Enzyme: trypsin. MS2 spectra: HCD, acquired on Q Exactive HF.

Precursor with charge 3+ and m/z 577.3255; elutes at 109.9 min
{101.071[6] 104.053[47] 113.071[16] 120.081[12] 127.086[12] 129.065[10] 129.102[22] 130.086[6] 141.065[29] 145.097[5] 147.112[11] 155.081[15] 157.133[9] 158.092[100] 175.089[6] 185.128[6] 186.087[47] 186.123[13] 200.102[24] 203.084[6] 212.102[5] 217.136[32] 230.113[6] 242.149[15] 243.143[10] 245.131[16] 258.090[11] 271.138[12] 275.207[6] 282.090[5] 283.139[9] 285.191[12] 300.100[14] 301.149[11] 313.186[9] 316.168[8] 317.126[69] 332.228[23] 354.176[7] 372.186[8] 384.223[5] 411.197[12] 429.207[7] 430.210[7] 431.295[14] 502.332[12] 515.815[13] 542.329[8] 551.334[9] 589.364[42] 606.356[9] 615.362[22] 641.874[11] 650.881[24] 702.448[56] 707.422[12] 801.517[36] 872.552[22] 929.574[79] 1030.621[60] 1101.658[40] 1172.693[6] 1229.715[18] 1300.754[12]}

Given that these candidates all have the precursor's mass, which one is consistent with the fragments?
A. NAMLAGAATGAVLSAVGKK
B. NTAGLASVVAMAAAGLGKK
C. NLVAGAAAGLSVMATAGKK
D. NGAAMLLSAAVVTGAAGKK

NAMLAGAATGAVLSAVGKK, option A.

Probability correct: 99%
Interpreted peaks: 147.112 y1; 275.207 y2; 332.228 y3; 431.295 y4; 502.332 y5; 589.364 y6; 702.448 y7; 801.517 y8; 872.552 y9; 929.574 y10; 1030.621 y11; 515.815 y11²⁺; 1101.658 y12; 551.334 y12²⁺; 1172.693 y13; 1229.715 y14; 615.362 y14²⁺; 1300.754 y15; 650.881 y15²⁺; 707.422 y16²⁺; 186.087 b2; 317.126 b3; 430.210 b4; 129.102 y1-H2O; 130.086 y1-NH3; 542.329 y12-H2O²⁺; 606.356 y14-H2O²⁺; 641.874 y15-H2O²⁺; 300.100 b3-NH3; 158.092 a2; 101.071 int(AG-CO); 129.065 int(AG); 157.133 int(LA-CO); 175.089 int(AM-CO); 185.128 int(LA); 186.123 int(GK); 200.102 int(AGA); 203.084 int(AM); 212.102 int(ATG-H2O); 217.136 int(ML-CO); 230.113 int(ATG); 242.149 int(LAG); 245.131 int(ML); 271.138 int(AGAA); 285.191 int(VGK); 301.149 int(GAAT); 313.186 int(LAGA); 316.168 int(AML); 104.053 imm M